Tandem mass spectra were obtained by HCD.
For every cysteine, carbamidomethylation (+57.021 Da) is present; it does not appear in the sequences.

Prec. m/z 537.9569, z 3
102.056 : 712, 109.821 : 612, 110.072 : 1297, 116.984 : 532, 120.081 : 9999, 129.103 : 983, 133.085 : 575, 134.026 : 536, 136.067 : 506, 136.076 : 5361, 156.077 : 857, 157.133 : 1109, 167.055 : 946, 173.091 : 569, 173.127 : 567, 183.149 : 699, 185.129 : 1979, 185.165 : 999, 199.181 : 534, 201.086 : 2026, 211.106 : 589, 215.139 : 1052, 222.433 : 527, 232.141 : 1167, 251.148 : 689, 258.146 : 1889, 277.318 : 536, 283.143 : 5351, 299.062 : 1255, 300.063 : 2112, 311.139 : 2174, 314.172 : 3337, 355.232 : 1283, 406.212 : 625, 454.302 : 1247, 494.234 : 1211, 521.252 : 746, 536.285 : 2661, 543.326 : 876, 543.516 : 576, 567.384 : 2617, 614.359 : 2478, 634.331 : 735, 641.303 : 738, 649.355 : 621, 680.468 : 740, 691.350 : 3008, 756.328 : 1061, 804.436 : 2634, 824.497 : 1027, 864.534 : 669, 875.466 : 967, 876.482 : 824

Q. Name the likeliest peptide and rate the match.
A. FYLAELALGLDHLH (99%)

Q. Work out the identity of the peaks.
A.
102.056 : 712 [imm E], 109.821 : 612 [unassigned], 110.072 : 1297 [imm H], 116.984 : 532 [unassigned], 120.081 : 9999 [imm F], 129.103 : 983 [unassigned], 133.085 : 575 [unassigned], 134.026 : 536 [unassigned], 136.067 : 506 [unassigned], 136.076 : 5361 [imm Y], 156.077 : 857 [y1], 157.133 : 1109 [int LA-28], 167.055 : 946 [unassigned], 173.091 : 569 [int AE-28], 173.127 : 567 [unassigned], 183.149 : 699 [unassigned], 185.129 : 1979 [int LA], 185.165 : 999 [unassigned], 199.181 : 534 [unassigned], 201.086 : 2026 [int AE], 211.106 : 589 [unassigned], 215.139 : 1052 [unassigned], 222.433 : 527 [unassigned], 232.141 : 1167 [unassigned], 251.148 : 689 [y2-18], 258.146 : 1889 [unassigned], 277.318 : 536 [unassigned], 283.143 : 5351 [a2], 299.062 : 1255 [unassigned], 300.063 : 2112 [unassigned], 311.139 : 2174 [b2], 314.172 : 3337 [int LAE], 355.232 : 1283 [int LALG], 406.212 : 625 [y3], 454.302 : 1247 [unassigned], 494.234 : 1211 [unassigned], 521.252 : 746 [y4], 536.285 : 2661 [unassigned], 543.326 : 876 [unassigned], 543.516 : 576 [unassigned], 567.384 : 2617 [unassigned], 614.359 : 2478 [unassigned], 634.331 : 735 [y5], 641.303 : 738 [unassigned], 649.355 : 621 [unassigned], 680.468 : 740 [unassigned], 691.350 : 3008 [y6], 756.328 : 1061 [unassigned], 804.436 : 2634 [y7], 824.497 : 1027 [unassigned], 864.534 : 669 [unassigned], 875.466 : 967 [y8], 876.482 : 824 [unassigned]
Looks chimeric with: SGLLVLTTPLASLAPR [z=3] - 258.146: b3 | 543.326: y5 | 614.359: y6 | 824.497: y8